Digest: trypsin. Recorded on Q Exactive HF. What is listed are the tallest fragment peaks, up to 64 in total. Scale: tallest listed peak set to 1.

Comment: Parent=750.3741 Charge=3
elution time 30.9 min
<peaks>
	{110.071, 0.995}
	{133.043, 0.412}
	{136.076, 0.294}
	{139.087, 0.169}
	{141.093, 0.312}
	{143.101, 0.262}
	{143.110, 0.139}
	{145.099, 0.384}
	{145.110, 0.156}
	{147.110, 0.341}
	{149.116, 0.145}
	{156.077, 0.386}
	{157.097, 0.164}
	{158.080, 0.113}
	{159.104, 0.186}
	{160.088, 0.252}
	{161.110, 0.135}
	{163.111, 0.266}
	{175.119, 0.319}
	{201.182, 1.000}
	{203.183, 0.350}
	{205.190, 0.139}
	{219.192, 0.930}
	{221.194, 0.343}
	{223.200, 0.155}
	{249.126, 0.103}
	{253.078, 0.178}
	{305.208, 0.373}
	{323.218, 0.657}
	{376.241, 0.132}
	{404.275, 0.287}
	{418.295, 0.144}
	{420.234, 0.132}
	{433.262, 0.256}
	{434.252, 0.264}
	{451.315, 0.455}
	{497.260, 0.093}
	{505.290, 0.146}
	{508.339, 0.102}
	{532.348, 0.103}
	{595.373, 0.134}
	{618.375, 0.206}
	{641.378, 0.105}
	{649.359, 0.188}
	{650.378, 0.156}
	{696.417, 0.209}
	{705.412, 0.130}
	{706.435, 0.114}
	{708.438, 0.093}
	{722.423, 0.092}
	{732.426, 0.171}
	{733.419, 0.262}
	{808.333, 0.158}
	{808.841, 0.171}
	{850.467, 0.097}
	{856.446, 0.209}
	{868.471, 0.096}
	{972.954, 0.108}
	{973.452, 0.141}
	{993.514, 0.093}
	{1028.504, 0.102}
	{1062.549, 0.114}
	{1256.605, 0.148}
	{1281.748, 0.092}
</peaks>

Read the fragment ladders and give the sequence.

At charge 3+, a precursor m/z of 750.3741 gives a neutral mass of 2248.100 Da.

y series read C-terminus first; origin at water plus a proton (19.018):
y1 451.315: +432.297 = K(+304.21)
y2 508.339: +57.024 = G
y3 595.373: +87.034 = S
y4 696.417: +101.044 = T
y5 856.446: +160.029 = C(+57.02)
y6 993.514: +137.068 = H
End of the y ladder to MH+: 1255.59 = residues not identified by this step

Start at 1.007 (a proton) and follow the b series from the N-terminus:
b1 434.252: +433.245 = E with the terminal +304.21
b2 505.290: +71.038 = A
b3 618.375: +113.085 = L/I
b4 705.412: +87.037 = S
b5 868.471: +163.059 = Y
b6 1028.504: +160.033 = C(+57.02)
b8 1256.605: +228.101 = a gap that may be D + L/I, or E + V, or M + P, or N + N (this step gives no order)

Result: [+304.2054]-EALSYC[+57.0215][gap 228.101]HC[+57.0215]TSGK[+304.2054], incomplete where a mass is shown. L stands for leucine or isoleucine, which have the same mass.

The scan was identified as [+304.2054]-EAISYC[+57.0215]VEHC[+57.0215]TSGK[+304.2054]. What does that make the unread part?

The gap of 228.101 is VE, calculated 228.111.
The whole peptide comes to 2248.108 Da, against 2248.100 measured.

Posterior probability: 0.99
What each peak is: 451.315 = y1, 508.339 = y2, 595.373 = y3, 696.417 = y4, 856.446 = y5, 993.514 = y6, 497.260 = y6++, 434.252 = b1, 505.290 = b2, 618.375 = b3, 705.412 = b4, 868.471 = b5, 1028.504 = b6, 1256.605 = b8, 850.467 = b5-H2O, 110.071 = imm(H), 133.043 = imm(C(cam)), 136.076 = imm(Y)